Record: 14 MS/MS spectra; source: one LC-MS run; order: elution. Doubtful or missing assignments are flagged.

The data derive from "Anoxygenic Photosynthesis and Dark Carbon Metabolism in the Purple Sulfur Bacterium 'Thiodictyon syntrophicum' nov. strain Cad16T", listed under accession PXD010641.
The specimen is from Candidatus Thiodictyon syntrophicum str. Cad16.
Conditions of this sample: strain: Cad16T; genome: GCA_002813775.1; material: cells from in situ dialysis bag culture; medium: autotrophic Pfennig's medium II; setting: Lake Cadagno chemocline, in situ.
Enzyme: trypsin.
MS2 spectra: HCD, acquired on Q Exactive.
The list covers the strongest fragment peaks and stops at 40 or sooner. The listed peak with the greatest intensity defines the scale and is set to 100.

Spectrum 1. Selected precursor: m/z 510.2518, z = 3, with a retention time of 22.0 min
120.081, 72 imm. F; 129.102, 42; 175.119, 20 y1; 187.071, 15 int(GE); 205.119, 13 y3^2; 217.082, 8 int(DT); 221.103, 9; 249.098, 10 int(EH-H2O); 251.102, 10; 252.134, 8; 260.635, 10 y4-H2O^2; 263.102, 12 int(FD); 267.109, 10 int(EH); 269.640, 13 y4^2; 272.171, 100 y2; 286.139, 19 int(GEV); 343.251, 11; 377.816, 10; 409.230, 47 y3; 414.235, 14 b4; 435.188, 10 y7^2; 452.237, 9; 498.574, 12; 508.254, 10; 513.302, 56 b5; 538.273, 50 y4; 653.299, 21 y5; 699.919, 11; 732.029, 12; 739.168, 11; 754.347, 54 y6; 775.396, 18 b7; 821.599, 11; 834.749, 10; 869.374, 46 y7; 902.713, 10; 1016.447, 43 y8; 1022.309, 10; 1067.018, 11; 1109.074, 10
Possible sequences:
* KGEVVFDTDEHPR | 0.99
Chemical formula: C66H101N19O23
Intensity explained: 75%
Bond coverage: 9 of 12

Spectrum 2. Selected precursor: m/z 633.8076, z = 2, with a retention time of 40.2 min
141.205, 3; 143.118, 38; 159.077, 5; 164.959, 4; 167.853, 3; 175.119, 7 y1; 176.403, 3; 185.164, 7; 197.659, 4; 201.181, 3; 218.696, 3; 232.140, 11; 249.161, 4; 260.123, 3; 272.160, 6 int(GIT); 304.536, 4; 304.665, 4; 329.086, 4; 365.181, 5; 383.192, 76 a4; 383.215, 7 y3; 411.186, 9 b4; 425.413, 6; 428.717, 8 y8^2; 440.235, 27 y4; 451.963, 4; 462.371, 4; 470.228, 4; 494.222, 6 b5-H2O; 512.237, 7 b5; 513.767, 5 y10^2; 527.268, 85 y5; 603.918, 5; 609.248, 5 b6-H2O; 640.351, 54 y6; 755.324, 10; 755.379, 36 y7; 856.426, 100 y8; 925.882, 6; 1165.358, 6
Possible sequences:
* [Gln->pyro-Glu]-QEGITDISGHAR | 0.99
Chemical formula: C52H83N17O20
Intensity explained: 74%
Bond coverage: 8 of 11

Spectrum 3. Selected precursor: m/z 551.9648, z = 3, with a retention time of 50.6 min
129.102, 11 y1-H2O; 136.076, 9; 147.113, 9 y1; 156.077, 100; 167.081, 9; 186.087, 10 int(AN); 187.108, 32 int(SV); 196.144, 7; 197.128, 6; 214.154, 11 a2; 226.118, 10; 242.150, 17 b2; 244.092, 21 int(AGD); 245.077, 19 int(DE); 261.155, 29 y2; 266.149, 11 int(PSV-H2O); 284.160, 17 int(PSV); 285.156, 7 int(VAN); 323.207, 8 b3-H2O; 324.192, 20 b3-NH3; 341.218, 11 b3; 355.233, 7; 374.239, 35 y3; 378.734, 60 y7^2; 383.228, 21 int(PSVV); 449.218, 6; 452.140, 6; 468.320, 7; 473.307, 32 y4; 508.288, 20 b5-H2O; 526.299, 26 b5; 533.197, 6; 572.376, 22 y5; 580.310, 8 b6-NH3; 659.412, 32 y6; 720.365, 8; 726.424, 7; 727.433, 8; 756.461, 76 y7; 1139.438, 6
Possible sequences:
* QIVANAGDEPSVVLNK | 0.99
Chemical formula: C71H120N20O25
Intensity explained: 74%
Bond coverage: 10 of 15

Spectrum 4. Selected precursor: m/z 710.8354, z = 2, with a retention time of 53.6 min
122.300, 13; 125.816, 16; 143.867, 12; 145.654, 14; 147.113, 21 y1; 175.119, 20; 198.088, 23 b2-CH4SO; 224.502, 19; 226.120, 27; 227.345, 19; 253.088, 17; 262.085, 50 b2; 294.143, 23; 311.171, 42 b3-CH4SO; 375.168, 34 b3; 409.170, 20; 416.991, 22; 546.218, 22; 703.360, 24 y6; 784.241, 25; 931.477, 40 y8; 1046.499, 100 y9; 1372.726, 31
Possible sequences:
* M[Oxidation]NIDDIDELAQK | 0.90
Chemical formula: C58H97N15O24S
Intensity explained: 53%
Bond coverage: 5 of 11

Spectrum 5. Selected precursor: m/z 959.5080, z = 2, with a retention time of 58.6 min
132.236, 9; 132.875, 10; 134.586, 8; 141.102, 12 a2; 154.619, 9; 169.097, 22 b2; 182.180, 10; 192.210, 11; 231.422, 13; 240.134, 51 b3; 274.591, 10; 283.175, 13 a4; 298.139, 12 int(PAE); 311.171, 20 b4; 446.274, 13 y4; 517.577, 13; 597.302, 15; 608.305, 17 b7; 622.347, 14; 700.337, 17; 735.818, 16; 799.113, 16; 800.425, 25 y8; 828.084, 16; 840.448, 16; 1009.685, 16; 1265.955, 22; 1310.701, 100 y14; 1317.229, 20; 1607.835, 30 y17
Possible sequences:
* APAAPAEPATGLAPAADSLAR | 0.90
Chemical formula: C83H136N24O28
Intensity explained: 55%
Bond coverage: 6 of 20

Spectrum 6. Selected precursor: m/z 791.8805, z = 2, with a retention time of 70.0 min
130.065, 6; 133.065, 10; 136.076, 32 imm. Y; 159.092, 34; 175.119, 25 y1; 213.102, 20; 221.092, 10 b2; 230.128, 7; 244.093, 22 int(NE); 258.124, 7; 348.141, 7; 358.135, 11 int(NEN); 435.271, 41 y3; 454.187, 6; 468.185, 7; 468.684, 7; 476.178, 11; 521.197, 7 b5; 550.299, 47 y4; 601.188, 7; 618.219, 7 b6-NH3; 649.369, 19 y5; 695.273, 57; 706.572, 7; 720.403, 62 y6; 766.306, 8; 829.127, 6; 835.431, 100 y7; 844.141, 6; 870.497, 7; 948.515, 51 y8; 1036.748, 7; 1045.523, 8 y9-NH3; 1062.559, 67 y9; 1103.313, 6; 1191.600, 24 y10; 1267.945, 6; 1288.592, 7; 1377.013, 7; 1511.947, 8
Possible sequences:
* YGGNENLDAVDFIR | 0.99
Chemical formula: C69H103N19O24
Intensity explained: 67%
Bond coverage: 10 of 13

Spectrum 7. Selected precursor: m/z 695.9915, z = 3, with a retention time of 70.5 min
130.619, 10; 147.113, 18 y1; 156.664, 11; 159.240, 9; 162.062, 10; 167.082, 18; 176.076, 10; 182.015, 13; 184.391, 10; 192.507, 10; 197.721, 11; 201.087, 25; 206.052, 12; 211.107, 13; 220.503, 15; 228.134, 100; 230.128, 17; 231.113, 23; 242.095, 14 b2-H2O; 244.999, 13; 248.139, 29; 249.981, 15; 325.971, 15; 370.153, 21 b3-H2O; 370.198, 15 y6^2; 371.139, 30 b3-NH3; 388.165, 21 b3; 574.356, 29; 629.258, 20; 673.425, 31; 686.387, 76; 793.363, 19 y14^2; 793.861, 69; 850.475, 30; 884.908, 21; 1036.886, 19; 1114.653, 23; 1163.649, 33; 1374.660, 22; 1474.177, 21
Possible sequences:
* QMQIPGLDMDAM[Oxidation]MAAYRK | 0.20
* QMQIPGLDM[Oxidation]DAMMAAYRK | 0.20
* QMQIPGLDMDAMM[Oxidation]AAYRK | 0.15
* another sequence or form | 0.45

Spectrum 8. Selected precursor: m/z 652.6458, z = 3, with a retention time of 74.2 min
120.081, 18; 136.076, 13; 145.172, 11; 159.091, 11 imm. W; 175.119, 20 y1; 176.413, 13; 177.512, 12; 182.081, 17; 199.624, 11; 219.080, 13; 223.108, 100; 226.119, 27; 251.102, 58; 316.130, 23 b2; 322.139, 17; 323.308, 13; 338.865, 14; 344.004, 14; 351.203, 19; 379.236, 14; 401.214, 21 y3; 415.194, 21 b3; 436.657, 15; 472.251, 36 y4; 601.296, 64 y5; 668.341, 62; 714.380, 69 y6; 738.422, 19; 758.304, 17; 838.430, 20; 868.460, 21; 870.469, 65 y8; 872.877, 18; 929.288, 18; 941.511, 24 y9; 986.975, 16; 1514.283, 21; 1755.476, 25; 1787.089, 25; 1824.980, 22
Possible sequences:
* WEVMEDPQAGVLEAPER | 0.99
Chemical formula: C85H130N22O29S
Intensity explained: 34%
Bond coverage: 9 of 16

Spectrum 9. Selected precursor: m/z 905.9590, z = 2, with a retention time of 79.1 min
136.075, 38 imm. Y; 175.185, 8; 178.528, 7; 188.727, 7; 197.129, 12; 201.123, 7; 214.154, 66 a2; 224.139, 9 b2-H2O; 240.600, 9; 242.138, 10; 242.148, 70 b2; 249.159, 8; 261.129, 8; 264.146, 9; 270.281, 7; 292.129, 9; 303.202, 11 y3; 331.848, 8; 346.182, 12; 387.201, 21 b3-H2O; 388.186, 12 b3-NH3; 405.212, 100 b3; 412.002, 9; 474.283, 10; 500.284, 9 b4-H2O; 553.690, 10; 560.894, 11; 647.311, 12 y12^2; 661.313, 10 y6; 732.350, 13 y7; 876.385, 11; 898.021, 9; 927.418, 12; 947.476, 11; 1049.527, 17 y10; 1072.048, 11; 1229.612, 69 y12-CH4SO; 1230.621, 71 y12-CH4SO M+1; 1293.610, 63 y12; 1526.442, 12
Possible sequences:
* QIYIPM[Oxidation]FAVAQDDGVK | 0.90
Chemical formula: C82H127N19O25S
Intensity explained: 72%
Bond coverage: 7 of 15

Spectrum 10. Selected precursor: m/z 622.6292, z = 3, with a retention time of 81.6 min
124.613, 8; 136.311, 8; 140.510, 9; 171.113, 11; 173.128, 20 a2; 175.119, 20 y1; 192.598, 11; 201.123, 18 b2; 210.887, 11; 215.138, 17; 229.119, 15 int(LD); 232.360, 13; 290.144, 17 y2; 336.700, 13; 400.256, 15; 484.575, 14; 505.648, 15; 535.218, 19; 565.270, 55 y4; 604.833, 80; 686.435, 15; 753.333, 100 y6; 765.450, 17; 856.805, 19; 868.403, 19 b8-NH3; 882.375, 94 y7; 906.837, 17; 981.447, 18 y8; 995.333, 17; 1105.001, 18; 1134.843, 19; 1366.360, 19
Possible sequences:
* SLNNELDVVEGMQFDR | 0.90
Chemical formula: C78H124N22O29S
Intensity explained: 49%
Bond coverage: 7 of 15

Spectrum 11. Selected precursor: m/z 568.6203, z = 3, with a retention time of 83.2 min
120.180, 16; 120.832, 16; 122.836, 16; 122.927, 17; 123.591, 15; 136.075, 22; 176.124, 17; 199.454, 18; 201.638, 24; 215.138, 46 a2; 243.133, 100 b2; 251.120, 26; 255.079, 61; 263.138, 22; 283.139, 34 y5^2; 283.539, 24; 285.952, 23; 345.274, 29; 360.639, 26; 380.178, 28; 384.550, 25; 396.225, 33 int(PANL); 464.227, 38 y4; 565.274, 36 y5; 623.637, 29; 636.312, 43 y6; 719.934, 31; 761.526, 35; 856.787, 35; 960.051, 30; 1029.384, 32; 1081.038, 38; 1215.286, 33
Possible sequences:
* LEVPANLMEAATMTGR | 0.90
Chemical formula: C71H122N20O24S2
Intensity explained: 32%
Bond coverage: 4 of 15

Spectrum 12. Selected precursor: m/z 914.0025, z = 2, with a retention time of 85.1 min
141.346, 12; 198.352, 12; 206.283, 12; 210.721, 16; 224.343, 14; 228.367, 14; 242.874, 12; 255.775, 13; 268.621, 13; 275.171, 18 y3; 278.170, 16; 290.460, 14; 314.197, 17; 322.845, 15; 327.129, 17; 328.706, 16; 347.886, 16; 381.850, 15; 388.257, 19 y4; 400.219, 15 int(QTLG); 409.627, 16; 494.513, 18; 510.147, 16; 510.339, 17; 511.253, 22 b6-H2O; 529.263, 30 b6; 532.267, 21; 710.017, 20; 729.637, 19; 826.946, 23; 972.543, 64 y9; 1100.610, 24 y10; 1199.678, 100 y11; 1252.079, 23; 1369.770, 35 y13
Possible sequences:
* TGLDAAVVQNIQQTLGAK | 0.90
Chemical formula: C78H135N23O27
Intensity explained: 44%
Bond coverage: 7 of 17

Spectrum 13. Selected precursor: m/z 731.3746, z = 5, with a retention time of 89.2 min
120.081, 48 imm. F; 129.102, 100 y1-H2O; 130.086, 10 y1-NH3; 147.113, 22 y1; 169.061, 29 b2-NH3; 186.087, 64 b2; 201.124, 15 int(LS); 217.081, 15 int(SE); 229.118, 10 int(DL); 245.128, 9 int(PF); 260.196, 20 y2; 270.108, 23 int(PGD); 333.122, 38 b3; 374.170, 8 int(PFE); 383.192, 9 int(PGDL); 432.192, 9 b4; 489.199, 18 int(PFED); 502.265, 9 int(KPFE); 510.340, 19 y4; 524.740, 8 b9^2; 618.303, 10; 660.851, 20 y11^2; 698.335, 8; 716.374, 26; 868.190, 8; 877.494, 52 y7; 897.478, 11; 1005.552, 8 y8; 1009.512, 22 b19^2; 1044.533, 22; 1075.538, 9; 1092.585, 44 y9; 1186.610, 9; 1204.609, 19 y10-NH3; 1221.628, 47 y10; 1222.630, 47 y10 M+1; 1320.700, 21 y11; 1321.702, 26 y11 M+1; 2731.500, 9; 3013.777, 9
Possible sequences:
* GQM[Oxidation]VKPFEDAAFGLKPGDLSEVVESQFGYHIIK | 0.90
Chemical formula: C167H254N40O50S
Intensity explained: 87%
Bond coverage: 13 of 32

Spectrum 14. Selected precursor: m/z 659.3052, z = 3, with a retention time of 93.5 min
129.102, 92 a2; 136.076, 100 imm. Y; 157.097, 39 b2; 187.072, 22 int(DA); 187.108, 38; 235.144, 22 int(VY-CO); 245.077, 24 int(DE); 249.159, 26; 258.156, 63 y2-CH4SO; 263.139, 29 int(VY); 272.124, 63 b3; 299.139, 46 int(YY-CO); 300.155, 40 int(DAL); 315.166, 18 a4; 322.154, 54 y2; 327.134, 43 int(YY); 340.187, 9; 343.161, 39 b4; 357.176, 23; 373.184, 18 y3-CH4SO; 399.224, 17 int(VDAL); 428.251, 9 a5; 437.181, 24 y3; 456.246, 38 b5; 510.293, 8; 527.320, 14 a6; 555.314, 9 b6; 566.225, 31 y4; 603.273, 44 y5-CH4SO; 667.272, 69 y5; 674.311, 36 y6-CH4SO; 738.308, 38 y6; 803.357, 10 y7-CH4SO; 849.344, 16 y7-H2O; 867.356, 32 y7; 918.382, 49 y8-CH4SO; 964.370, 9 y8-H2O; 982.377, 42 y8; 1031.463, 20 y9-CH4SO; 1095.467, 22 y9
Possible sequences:
* GVDALVYYIDEATEDM[Oxidation]R | 0.99
Chemical formula: C85H130N20O32S
Intensity explained: 92%
Bond coverage: 13 of 16